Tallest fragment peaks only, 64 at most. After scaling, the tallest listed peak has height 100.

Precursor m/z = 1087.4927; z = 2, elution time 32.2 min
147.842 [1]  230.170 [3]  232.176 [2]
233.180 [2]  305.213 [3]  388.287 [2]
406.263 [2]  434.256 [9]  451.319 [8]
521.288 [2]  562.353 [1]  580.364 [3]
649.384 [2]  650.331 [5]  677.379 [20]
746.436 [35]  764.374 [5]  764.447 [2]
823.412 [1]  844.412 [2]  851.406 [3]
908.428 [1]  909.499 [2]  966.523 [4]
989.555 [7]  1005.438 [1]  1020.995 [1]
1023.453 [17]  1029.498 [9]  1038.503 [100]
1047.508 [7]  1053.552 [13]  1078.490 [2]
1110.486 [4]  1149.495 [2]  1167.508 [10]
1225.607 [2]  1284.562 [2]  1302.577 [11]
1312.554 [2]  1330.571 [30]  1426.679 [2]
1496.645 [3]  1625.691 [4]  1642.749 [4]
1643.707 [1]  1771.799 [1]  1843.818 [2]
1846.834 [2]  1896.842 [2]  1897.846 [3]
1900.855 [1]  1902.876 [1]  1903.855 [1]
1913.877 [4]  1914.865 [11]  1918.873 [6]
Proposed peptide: (+304.21)-ESENSGDSGYPS(+79.97)EK(+304.21), probability 99%
Formula: C75[13C]14H139N18[15N]4O38P
Calculated monoisotopic mass: 2172.9709 Da
Backbone bonds with an ion: 12 of 13
Observed mass: 2172.971 Da
Stretches of unproven order: P11-S12
Labelled peaks: 451.319 y1; 580.364 y2; 844.412 y4; 434.256 b1; 521.288 b2; 650.331 b3; 764.374 b4; 851.406 b5; 908.428 b6; 1023.453 b7; 1110.486 b8; 1167.508 b9; 1330.571 b10; 562.353 y2-H2O; 649.384 y3-H3PO4; 746.436 y4-H3PO4; 909.499 y5-H3PO4; 966.523 y6-H3PO4; 1053.552 y7-H3PO4; 1225.607 y9-H3PO4; 1426.679 y11-H3PO4; 1642.749 y13-H3PO4; 1005.438 b7-H2O; 1149.495 b9-H2O; 1312.554 b10-H2O; 1496.645 b12-H3PO4; 1625.691 b13-H3PO4; 406.263 a1; 823.412 a5; 1302.577 a10; 1038.503 precursor-H3PO4(2+); 1078.490 precursor-H2O(2+); 305.213 intact tag

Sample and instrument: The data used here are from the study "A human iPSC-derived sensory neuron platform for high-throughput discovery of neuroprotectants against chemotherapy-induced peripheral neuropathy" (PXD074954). The biological material was derived from Homo sapiens. Experimental condition: run type: fraction series; extract: Fe-NTA phosphopeptide enrichment; fraction: 7. Protease used: trypsin. For these measurements the instrument was Orbitrap Ascend and fragmentation was done by HCD.